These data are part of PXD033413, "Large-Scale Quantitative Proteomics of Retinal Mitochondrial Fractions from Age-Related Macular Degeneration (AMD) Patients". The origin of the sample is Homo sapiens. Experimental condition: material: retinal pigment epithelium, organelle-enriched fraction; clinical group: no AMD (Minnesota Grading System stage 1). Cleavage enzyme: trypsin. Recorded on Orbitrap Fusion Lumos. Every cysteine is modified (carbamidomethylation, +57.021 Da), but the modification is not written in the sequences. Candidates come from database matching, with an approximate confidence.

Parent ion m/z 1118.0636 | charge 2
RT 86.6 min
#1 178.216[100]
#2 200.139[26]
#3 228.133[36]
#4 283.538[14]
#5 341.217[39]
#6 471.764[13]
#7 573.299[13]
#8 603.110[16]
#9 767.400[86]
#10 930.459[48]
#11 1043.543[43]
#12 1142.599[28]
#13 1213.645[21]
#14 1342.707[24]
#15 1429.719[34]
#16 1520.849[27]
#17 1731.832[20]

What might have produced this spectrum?
NLLYSSQSEAVLYPVCHVR
Probability correct: 99%
Close rivals: none in contention

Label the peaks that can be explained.
  200.139 a2
  228.133 b2
  341.217 b3
  573.299 b5-18
  767.400 y6
  930.459 y7
  1043.543 y8
  1142.599 y9
  1213.645 y10
  1429.719 y12
  1731.832 y15

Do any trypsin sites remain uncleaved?
Count: 0.

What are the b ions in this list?
b2 and b3.

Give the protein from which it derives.
Phosphatidylinositol-3,5-bisphosphate 3-phosphatase MTMR3 (MTMR3, Q13615), residues 549 to 567.

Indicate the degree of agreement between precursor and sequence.
Calculation gives m/z 1118.0650, hence an error of -1.2 ppm.